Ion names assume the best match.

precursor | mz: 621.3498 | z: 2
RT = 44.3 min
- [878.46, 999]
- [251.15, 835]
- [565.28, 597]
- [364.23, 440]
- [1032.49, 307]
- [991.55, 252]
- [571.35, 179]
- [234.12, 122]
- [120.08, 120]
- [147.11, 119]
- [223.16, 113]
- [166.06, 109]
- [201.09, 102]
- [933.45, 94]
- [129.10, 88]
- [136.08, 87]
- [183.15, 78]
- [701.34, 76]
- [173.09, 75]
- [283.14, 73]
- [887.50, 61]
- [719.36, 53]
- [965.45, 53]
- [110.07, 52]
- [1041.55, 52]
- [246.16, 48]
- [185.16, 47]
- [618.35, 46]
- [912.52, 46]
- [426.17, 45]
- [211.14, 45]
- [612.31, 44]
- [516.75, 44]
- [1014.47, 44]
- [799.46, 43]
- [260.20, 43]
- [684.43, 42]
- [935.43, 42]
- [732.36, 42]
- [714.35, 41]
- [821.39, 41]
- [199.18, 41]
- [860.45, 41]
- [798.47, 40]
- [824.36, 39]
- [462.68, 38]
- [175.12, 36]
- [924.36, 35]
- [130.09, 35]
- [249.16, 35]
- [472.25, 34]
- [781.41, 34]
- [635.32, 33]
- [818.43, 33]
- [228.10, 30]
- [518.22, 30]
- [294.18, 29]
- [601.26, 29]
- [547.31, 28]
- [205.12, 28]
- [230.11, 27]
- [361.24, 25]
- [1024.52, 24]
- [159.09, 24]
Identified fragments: y1 147.11, y2 260.20, y3 361.24, y5 547.31, y6 618.35, y7 781.41, y8 878.46, y9 991.55, b2 251.15, b3 364.23, y1-H2O 129.10, y1-NH3 130.09, y8-H2O 860.45, a2 223.16, internal IP-CO 183.15, internal IP 211.14, internal PYAGE 518.22, imm(H) 110.07, imm(Y) 136.08
Assignment: LHIPYAGETLK
Certainty: almost certain, 99%
Mass error: +2.8 ppm
Matched intensity: 51%
Bond coverage: 8 of 10
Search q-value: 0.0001
Source protein: BRISC and BRCA1-A complex member 2 (Babam2, Q8K3W0)
Residues: 58-68
Measured neutral mass: 1240.685 Da
Probably mixed in: FYDVALDTGDK, 2+, precursor 622.29. Ions: b3 426.17, y7 719.36, y8 818.43, y9 933.45

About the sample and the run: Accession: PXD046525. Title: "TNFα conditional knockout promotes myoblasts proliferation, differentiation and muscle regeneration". Source organism: Mus musculus. Conditions of this sample: material: primary myoblasts; genotype: floxed control (Tnf flox); time: 2 days differentiation; extract: cytoplasmic protein fraction. Enzyme: trypsin. Setup: Orbitrap Exploris 480, HCD.